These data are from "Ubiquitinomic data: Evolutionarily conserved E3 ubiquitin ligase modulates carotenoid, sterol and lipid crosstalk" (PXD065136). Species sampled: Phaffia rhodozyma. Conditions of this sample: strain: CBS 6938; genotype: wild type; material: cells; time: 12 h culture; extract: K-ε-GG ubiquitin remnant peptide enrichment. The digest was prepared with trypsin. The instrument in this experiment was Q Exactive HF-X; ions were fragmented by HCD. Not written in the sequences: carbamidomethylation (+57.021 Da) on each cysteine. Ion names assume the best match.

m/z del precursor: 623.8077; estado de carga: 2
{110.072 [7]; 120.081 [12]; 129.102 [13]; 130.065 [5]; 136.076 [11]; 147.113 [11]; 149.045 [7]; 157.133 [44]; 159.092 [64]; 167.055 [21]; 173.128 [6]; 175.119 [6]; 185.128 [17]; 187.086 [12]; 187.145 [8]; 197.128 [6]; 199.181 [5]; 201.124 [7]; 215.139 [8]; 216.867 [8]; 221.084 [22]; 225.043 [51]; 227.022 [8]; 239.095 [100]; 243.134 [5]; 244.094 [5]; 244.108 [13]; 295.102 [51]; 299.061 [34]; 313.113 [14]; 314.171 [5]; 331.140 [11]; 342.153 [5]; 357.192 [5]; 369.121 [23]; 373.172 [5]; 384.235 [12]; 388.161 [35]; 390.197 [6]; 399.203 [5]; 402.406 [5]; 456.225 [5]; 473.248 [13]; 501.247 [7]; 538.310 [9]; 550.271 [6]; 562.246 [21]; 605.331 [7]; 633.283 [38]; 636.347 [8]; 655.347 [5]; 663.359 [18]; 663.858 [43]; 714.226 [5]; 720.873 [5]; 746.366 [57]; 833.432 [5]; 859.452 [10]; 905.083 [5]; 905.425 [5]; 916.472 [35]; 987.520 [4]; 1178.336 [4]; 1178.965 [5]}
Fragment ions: 147.11 = y1 +K, 390.20 = y3 +QD, 562.25 = y5 +GD, 633.28 = y6 +A, 746.37 = y7 +I, 859.45 = y8 +I, 916.47 = y9 +G, 331.14 = b3 +SGW, 388.16 = b4 +G, 501.25 = b5 +I, 129.10 = y1-H2O, 373.17 = y3-NH3, 473.25 = a5, 244.09 = int. AGD, 357.19 = int. WGI, 159.09 = immonium W
Peptide call: SGWGIIAGDQDK
Match probability: 99%
Lower-ranked matches: none in contention
Modifications: none
Monoisotopic mass: 1245.5990 Da
Precursor error: +1.5 ppm
Share of listed intensity explained: 33%
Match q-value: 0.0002
From protein: CsbD-like (A0A0F7SGV5)
Neutral mass: 1245.601 Da